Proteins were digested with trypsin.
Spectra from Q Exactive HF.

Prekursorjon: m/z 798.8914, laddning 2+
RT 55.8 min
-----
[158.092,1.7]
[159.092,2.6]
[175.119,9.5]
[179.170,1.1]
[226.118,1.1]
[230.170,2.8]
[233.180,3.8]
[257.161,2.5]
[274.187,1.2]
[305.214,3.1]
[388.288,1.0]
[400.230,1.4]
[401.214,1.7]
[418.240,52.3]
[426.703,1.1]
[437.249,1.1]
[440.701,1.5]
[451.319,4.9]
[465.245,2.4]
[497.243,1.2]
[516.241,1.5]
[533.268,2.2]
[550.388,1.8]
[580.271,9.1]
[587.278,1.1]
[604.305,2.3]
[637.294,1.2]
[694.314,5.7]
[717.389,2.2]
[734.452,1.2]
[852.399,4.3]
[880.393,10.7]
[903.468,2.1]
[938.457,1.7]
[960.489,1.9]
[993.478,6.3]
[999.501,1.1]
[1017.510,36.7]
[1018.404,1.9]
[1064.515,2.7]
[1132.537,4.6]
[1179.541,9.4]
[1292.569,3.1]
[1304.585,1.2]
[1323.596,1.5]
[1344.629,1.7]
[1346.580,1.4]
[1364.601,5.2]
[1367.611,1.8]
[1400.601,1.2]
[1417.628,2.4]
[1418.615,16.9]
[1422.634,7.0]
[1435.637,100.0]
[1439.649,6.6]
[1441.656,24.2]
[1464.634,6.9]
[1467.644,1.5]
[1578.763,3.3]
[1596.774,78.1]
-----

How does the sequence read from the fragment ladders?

The neutral mass calculated from the precursor m/z 798.8914 and charge 2+ is 1595.768 Da.

y series, C-terminal end first, starting from the mass of water plus a proton (19.018):
y1 175.119: +156.101 = R
y2 274.187: +99.068 = V
y4 418.240: +144.053 = a gap consistent with G + S
y5 533.268: +115.028 = D
y6 604.305: +71.037 = A
y7 717.389: +113.084 = L/I
y8 903.468: +186.079 = W
y9 960.489: +57.021 = G
y10 1017.510: +57.021 = G
y11 1132.537: +115.027 = D
Difference between MH+ and the last y ion: 464.24 = C(+57.02) with the terminal +304.21

Beginning at a proton (1.007), read the b ions from the N-terminus:
b1 465.245: +464.238 = C(+57.02) with the terminal +304.21
b2 580.271: +115.026 = D
b3 637.294: +57.023 = G
b4 694.314: +57.020 = G
b5 880.393: +186.079 = W
b6 993.478: +113.085 = L/I
b7 1064.515: +71.037 = A
b8 1179.541: +115.026 = D
b10 1323.596: +144.055 = a gap consistent with G + S
From the last b ion to the whole peptide (MH+ - H2O): 255.17 = a gap consistent with R + V

From these steps alone: [+304.2071]-C[+57.0215]DGGWLAD[gap 144.055]VR. L is written for L/I.

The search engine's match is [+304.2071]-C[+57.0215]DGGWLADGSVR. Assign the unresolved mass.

144.055: GS, 144.053 by calculation
Peptide mass: 1595.769 Da (calculated).

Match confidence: near certain, 99%
Identified fragments: precursor 1596.77, y4 418.24, y10 1017.51, b5 880.39, y1 175.12, b8 1179.54, b2 580.27, b6 993.48, b4 694.31, y11 1132.54, a5 852.40, tag ion 305.21, b7 1064.52, immonium W 159.09, y2-NH3 257.16, b1 465.25, y6 604.31, y5 533.27, y7 717.39, y8 903.47, y9 960.49, y1-NH3 158.09, y4-NH3 401.21, b10 1323.60, y5-NH3 516.24, y4-H2O 400.23, y2 274.19, b3 637.29, a1 437.25, y6-NH3 587.28, y10-H2O 999.50